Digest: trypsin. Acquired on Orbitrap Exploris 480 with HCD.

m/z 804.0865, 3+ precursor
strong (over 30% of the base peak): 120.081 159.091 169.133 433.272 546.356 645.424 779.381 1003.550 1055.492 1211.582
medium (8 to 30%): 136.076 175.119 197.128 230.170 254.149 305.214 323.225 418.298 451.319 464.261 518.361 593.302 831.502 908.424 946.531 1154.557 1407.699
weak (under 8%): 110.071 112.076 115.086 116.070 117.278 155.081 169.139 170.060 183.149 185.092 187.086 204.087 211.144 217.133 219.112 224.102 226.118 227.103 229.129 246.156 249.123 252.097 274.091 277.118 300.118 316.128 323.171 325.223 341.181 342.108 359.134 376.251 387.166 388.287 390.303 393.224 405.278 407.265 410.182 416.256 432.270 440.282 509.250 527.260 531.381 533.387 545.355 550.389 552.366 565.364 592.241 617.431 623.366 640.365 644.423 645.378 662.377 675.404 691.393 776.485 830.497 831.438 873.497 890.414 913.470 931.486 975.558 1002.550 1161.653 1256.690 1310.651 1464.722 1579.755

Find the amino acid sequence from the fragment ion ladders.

In neutral form, the 3+ precursor at m/z 804.0865 has a mass of 2409.238 Da.

From a start of water plus a proton (19.018), the y ions read from the C-terminal end:
y1 175.119: +156.101 = R
y2 246.156: +71.037 = A
y3 393.224: +147.068 = F
y4 464.261: +71.037 = A
y5 593.302: +129.041 = E
y6 779.381: +186.079 = W
y7 908.424: +129.043 = E
y8 1055.492: +147.068 = F
y9 1154.557: +99.065 = V
y10 1211.582: +57.025 = G
y11 1310.651: +99.069 = V
y12 1407.699: +97.048 = P
y13 1464.722: +57.023 = G
y14 1579.755: +115.033 = tentatively D
Spacing between the final y ion and MH+: 830.49 = unidentified residues

Take a proton (1.007) as the start and read the b series from the N-terminus:
b1 433.272: +432.265 = Q with the terminal +304.21
b2 546.356: +113.084 = L/I
b3 645.424: +99.068 = V
b4 831.502: +186.078 = W
b5 946.531: +115.029 = tentatively D
b6 1003.550: +57.019 = G
b? 1256.690: +253.140 = a gap, perhaps P + R

Combined: [TMTpro]-QLVW[115.029 Da]GPVGVFEWEAFAR. These steps give only the mass of each gap. I and L are not distinguished.

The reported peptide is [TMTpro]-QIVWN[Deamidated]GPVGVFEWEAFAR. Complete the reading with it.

The gap of 115.029 is N[Deamidated], calculated 115.027.
Calculated mass 2409.244 Da; observed 2409.238 Da.

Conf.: high
Peak labels: 120.081 imm F; 155.081 internal-GP; 159.091 imm W; 169.133 internal-PV-CO; 175.119 y1; 197.128 internal-PV; 219.112 internal-AF; 229.129 y2-NH3; 246.156 y2; 249.123 internal-FE-CO; 254.149 internal-GPV; 277.118 internal-FE; 305.214 tag ion; 316.128 internal-EW; 359.134 internal-WN[Deamidated]G; 387.166 internal-WEA; 393.224 y3; 405.278 a1; 433.272 b1; 464.261 y4; 518.361 a2; 546.356 b2; 592.241 internal-FEWE; 593.302 y5; 617.431 a3; 645.424 b3; 779.381 y6; 831.502 b4; 890.414 y7-H2O; 908.424 y7; 946.531 b5; 975.558 a6; 1003.550 b6; 1055.492 y8; 1154.557 y9; 1211.582 y10; 1256.690 b9; 1310.651 y11; 1407.699 y12; 1464.722 y13; 1579.755 y14